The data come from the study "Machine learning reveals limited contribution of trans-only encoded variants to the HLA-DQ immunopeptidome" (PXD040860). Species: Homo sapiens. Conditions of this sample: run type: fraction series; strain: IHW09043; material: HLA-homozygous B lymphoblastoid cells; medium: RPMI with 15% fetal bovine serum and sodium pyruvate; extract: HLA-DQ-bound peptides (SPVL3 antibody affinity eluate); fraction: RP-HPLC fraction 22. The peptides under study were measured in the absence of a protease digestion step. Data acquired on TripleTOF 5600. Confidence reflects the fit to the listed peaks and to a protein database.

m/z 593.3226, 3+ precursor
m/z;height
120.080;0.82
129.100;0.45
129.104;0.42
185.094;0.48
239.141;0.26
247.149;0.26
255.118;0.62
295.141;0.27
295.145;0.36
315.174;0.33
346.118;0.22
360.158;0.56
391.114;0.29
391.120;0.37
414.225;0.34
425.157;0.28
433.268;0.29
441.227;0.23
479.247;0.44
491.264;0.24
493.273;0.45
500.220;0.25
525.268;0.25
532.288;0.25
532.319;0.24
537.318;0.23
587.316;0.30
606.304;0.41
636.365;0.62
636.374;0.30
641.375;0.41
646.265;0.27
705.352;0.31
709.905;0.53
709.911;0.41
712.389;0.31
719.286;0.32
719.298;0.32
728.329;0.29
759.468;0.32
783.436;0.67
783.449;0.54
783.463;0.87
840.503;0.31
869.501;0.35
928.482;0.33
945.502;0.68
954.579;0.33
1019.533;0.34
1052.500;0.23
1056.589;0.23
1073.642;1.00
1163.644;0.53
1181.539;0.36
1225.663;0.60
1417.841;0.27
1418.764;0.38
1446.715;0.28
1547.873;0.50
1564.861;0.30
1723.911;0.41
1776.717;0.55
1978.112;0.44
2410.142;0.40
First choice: DPFFVVKGEVQKAVNT - 99%
PTMs: none
Molecular formula: C82H128N20O24
Intensity explained: 28%
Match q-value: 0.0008
Protein match: Syntaxin-6 (STX6, O43752)
Protein positions: 5-20
Measured neutral mass: 1776.946 Da
Peak identities: 532.32 y5, 945.50 y9, 636.37 y12^2 +VVK, 709.91 y13^2 +F, 783.44 y14^2 +F, 360.16 b3 +DPF, 606.30 b5 +FV, 705.35 b6 +V, 1019.53 b9 +KGE, 315.17 y3-18, 928.48 y9-17, 1056.59 y10-17, 1547.87 y14-18, 185.09 a2, 587.32 parent-18^3, 120.08 F immonium